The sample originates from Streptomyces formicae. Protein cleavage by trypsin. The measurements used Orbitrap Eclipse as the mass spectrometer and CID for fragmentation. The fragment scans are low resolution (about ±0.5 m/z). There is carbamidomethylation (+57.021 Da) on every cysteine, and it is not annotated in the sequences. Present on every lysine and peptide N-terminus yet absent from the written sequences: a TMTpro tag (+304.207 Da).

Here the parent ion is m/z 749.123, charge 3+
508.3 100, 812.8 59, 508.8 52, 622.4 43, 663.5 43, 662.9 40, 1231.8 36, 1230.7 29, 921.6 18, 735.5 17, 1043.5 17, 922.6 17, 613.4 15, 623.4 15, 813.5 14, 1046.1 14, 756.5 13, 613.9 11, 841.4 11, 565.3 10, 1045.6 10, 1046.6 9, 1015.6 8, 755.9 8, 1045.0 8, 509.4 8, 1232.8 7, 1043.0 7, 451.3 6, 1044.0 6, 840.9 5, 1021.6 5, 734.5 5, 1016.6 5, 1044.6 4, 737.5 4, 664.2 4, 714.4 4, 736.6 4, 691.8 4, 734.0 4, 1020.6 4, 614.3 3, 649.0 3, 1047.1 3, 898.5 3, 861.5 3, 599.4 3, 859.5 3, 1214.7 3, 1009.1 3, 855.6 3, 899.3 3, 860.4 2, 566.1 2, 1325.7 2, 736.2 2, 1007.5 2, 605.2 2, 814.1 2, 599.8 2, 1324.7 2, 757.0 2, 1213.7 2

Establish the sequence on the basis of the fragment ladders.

Precursor: m/z 749.123; charge: 3+; neutral mass: 2244.347 Da.

Reading from the C-terminal end, the y series starts at water plus a proton (19.018):
y1 451.3: +432.3 = K(+304.21)
y2 565.3: +114.0 = N
y3 622.4: +57.1 = G
y4 735.5: +113.1 = L/I
y5 921.6: +186.1 = W
y6 1020.6: +99.0 = V
y8 1230.7: +210.1 = a mass that would fit L/I + P
Step from the final y ion to the whole peptide (MH+): 1014.7 = a gap (residues unknown)

For the b series, read from the N-terminus and start from a proton (1.007):
b1 737.5: +736.5 = K(+304.21) with the terminal +304.21
b3 1015.6: +278.1 = a mass that would fit D + Y, or F + M, or M + M(+15.99)

Reading, N- to C-terminus: K{278.1}{210.1}VWLGNK (unresolved stretches are given as masses). Leu and Ile weigh the same, so both are written L.

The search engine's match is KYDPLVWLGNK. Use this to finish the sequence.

278.1 = YD (calculated 278.090)
210.1 = PL (calculated 210.137)
Whole peptide: calculated 2244.345 Da, measured 2244.347.

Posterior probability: 0.99
Explained peaks: {"y1": 451.3, "b3 2+": 508.3, "y2": 565.3, "y2 M+1": 566.1, "b5 2+": 613.4, "y3": 622.4, "y3 M+1": 623.4, "b6 2+": 662.9, "y4": 735.5, "b1": 737.5, "b7 2+": 755.9, "b8 2+": 812.8, "b9 2+": 841.4, "y5": 921.6, "b3": 1015.6, "b3 M+1": 1016.6, "y6": 1020.6, "y8-NH3": 1213.7, "y8": 1230.7}